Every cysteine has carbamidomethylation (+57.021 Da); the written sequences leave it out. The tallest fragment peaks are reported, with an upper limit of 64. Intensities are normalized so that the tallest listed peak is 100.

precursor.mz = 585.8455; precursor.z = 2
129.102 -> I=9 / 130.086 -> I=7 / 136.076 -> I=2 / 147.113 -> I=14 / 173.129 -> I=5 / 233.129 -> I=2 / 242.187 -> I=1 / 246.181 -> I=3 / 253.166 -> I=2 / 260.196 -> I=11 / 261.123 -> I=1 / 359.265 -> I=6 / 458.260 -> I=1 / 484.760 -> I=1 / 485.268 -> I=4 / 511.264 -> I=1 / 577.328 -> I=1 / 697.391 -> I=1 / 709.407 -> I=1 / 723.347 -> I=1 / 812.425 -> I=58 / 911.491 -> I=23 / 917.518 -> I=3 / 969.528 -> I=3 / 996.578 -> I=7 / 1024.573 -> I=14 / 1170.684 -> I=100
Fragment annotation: 147.11 y1+ +K, 260.20 y2+ +L, 359.27 y3+ +V, 697.39 b6+, 812.43 b7+ +D, 911.49 b8+ +V, 1024.57 b9+ +L, 129.10 y1-H2O+, 130.09 y1-NH3+, 242.19 y2-H2O+, 253.17 b2-NH3+, 996.58 a9+, 577.33 precursor-NH3++, 1170.68 precursor+
Interpretation: IRANELDVLK, 0.90
PTMs: none
Precursor error: -0.3 ppm
Matched intensity: 90%
Bond coverage: 4 of 9
Observed mass: 1169.676 Da
Residues the ladder does not order: I1-L6

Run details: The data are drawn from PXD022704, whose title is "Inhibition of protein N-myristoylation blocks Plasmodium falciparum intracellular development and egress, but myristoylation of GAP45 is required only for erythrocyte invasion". Source organism: Plasmodium falciparum 3D7. Conditions of this sample: strain: 3D7; material: schizont-stage parasites (saponin-lysed infected erythrocytes); treatment: vehicle (DMSO); time: 11 hours labelling, 34 to 45 hours post-invasion; medium: RPMI 1640 with Albumax II; extract: YnMyr-labelled proteins, neutravidin enriched. Protease used: trypsin. Instrument: Q Exactive.